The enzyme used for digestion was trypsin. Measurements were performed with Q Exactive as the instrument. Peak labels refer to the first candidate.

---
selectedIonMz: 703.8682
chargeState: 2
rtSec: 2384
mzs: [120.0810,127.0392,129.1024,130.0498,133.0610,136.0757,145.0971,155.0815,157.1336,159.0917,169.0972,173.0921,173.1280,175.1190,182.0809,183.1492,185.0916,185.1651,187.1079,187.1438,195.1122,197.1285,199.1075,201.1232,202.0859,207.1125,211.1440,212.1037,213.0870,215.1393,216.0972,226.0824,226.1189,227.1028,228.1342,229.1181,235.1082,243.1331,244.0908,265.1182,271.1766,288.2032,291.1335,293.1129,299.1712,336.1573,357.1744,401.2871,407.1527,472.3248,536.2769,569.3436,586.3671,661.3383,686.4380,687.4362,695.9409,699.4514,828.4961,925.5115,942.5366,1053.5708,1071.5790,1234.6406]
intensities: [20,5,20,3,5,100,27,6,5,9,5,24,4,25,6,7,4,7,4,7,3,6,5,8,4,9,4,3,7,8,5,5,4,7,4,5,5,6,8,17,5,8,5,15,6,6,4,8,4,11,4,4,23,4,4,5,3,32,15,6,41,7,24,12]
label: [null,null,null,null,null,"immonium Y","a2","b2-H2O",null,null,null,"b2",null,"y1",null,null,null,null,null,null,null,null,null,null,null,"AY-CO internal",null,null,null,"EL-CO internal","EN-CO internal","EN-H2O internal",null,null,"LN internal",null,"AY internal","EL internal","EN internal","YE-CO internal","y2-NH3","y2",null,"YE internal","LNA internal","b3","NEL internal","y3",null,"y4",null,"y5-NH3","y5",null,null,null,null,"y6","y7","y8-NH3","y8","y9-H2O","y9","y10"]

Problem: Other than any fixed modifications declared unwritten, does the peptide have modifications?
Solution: Nope.

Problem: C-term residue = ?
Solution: Arginine, written R.

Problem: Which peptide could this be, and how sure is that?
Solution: TAYENELNALIR - 99%

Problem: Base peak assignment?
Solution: The peak at m/z 136.0757 is immonium Y: the immonium ion of tyrosine.

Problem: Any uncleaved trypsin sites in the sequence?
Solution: Missed sites: 0.